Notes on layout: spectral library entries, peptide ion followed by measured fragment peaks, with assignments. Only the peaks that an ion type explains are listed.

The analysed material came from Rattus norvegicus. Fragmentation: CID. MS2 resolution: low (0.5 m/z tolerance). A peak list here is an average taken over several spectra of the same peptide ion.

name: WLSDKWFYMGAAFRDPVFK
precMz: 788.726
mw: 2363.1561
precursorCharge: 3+
MZ: [294.2, 300.3, 490.3, 491.4, 689.1, 799.4, 868.4, 929.3, 932.2, 938.1, 1033.4, 1036.2, 1089.8, 1108.6, 1109.9]
abundance: [49, 30, 397, 74, 82, 30, 162, 136, 134, 999, 274, 132, 47, 35, 86]
ion: ["y2", "b2", "y4", "y4 iso1", "y17+++", "b6-NH3", "y14++", "b15-H2O++ or b15-NH3++", "y15++", "b15++", "y17++", "b17++", "y18++", "b8-H2O", "b18++"]
Confidence: 0.95

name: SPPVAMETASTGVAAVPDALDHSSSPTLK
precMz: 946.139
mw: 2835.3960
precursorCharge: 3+
MZ: [632.3, 684.2, 694.3, 733.8, 805.2, 856.3, 883.3, 884.8, 976.9, 1012.3, 1063.3, 1084.4, 1127.4, 1193.4, 1278.0, 1326.6, 1367.4, 1368.5]
abundance: [92, 448, 100, 107, 296, 160, 441, 275, 391, 481, 444, 137, 302, 446, 254, 790, 999, 733]
ion: ["y6", "y13++ or a7", "b7-H2O", "y14++", "y16++", "y8", "y18++", "y27+++", "y20++", "y21++", "y22++", "y10", "y23++", "y24++", "y26++", "y27++", "y13", "y13 iso1"]
Confidence: 0.99